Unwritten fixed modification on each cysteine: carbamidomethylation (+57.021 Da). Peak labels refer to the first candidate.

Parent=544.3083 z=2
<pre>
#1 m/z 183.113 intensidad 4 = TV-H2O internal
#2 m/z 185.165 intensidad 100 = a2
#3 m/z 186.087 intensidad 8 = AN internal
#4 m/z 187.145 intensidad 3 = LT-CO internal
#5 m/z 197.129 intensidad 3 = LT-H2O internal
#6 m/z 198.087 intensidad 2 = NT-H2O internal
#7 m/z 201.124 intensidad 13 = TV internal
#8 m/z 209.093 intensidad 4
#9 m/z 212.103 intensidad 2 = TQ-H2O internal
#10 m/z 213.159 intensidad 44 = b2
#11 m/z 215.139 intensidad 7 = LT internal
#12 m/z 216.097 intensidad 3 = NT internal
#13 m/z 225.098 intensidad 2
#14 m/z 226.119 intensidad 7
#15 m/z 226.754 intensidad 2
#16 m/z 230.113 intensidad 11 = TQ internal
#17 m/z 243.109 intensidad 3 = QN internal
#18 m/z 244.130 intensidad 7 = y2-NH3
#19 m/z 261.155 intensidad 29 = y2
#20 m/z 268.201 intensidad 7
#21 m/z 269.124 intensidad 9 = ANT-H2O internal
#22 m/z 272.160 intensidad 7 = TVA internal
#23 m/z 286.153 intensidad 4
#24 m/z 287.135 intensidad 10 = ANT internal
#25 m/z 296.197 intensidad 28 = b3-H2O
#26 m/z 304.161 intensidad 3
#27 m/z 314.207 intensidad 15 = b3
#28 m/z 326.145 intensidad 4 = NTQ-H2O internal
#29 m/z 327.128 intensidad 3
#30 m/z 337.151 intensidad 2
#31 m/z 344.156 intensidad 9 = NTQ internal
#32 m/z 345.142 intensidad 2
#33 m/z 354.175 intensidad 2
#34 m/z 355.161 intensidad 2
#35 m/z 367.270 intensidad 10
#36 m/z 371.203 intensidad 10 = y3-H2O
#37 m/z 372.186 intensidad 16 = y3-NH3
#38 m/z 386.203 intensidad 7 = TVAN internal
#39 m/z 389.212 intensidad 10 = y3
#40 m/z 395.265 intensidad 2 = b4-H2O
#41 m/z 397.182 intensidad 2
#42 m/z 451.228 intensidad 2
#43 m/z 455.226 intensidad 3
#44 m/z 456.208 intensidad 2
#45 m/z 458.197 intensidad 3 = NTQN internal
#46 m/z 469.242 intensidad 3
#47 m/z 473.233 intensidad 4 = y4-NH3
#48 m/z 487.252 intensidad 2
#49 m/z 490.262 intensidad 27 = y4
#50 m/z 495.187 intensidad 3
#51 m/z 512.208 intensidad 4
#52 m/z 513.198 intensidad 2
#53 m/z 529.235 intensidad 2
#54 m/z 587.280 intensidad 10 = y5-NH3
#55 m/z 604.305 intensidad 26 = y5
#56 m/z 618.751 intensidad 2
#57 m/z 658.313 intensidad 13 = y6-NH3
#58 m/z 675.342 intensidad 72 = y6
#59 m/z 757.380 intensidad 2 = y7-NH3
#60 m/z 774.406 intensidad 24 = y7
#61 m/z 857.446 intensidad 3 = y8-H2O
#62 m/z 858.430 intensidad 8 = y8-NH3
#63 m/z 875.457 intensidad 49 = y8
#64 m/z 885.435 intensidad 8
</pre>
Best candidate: VLTVANTQNK
Posterior probability: 99%
Mods: none | Calculated monoisotopic mass: 1086.6033 Da | Error: -1.2 ppm | Intensity explained: 88% | Bonds covered: 7 of 9 | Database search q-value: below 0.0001 | From protein: Uncharacterized protein (LMXM_23_0080, E9AW08) | Protein positions: 234-243 | Species: Leishmania mexicana | Measured neutral mass: 1086.602 Da

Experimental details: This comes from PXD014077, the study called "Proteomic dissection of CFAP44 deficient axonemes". The sample was taken from Leishmania mexicana MHOM/GT/2001/U1103. Experimental condition: strain: MHOM/GT/2001/U1103 Cas9 T7; material: flagellar skeletons (axonemes) of promastigotes; genotype: parental (Cas9 T7); extract: detergent- and salt-insoluble flagellar skeleton fraction. Digestion enzyme: trypsin. Precursors were fragmented using HCD; instrument: Q Exactive.